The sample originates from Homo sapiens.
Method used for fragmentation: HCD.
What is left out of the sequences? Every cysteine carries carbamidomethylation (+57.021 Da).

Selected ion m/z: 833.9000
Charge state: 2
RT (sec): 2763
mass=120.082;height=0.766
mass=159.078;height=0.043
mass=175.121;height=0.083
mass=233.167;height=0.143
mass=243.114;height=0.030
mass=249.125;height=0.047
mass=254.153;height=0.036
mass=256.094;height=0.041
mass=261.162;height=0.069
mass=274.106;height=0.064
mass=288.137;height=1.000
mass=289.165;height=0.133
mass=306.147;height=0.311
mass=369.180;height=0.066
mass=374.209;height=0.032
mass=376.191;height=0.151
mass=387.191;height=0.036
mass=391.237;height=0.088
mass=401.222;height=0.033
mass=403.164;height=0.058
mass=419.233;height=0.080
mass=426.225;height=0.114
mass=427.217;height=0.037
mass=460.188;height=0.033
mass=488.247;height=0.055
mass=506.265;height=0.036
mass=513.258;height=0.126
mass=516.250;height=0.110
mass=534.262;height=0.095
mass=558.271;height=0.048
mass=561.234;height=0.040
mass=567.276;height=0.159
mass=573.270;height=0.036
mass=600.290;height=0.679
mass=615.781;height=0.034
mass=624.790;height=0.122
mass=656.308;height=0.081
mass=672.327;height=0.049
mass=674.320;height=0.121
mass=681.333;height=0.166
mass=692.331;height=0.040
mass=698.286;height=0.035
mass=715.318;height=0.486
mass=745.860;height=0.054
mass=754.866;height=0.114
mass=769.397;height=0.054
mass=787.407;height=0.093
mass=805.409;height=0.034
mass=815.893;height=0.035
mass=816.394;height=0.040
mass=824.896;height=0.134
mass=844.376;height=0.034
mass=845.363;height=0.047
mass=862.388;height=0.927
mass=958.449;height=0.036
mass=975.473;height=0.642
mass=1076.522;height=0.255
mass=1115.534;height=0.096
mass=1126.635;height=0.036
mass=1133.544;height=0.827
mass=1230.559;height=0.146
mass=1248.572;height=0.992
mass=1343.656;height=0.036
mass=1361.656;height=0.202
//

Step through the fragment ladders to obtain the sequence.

Precursor m/z = 833.9000, charge = 2+, neutral mass = 1665.785 Da.

From the C-terminus, the y series, with water plus one proton (19.018) as its origin:
y1 175.121: +156.103 = R
y2 289.165: +114.044 = N
y3 426.225: +137.060 = H
y4 513.258: +87.033 = S
y5 600.290: +87.032 = S
y6 715.318: +115.028 = D
y7 862.388: +147.070 = F
y8 975.473: +113.085 = L/I
y9 1076.522: +101.049 = T
y10 1133.544: +57.022 = G
y11 1248.572: +115.028 = D
y12 1361.656: +113.084 = L/I
Between the last y ion and the whole peptide (MH+): 305.14 = an unread stretch

b series | from N-terminus | start H+ (1.007):
b2 159.078: +158.071 = possibly A + S, or G + T (order not shown)
b3 306.147: +147.069 = F
b4 419.233: +113.086 = L/I
b5 534.262: +115.029 = D
b7 692.331: +158.069 = possibly A + S, or G + T (order not shown)
b8 805.409: +113.078 = L/I

Putting the steps together: {158.071}FLDGTLFDSSHNR. This is not a full sequence. Each L may be isoleucine.

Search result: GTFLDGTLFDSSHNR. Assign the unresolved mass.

158.071 = GT (calculated 158.069)
Calculated mass 1665.775 Da; observed 1665.785 Da.

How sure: 0.99
Peak identities: 288.14 b3-H2O, 1248.57 y11, 862.39 y7, 1133.54 y10, 120.08 imm. F, 600.29 y5, 975.47 y8, 715.32 y6, 306.15 b3, 1076.52 y9, 1361.66 y12, 681.33 y12²⁺, 567.28 y10²⁺, 376.19 FLD internal, 1230.56 y11-H2O, 233.17 FL-CO internal, 824.90 p-H2O²⁺, 289.17 y2, 513.26 y4, 624.79 y11²⁺, 674.32 b7-H2O, 754.87 y13²⁺, 426.23 y3, 516.25 b5-H2O, 1115.53 y10-H2O, 534.26 b5, 787.41 b8-H2O, 391.24 a4, 175.12 y1, 419.23 b4, 261.16 FL internal, 274.11 DGT internal, 745.86 y13-H2O²⁺, 672.33 y12-H2O²⁺, 558.27 y10-H2O²⁺, 249.13 TF internal, 845.36 y7-NH3, 159.08 b2, 256.09 DGT-H2O internal, 692.33 b7, 573.27 b6-H2O, 1343.66 y12-H2O, 506.27 a5, 958.45 y8-NH3, 387.19 LDGT internal, 698.29 y6-NH3, 844.38 y7-H2O, 805.41 b8, 615.78 y11-H2O²⁺, 401.22 b4-H2O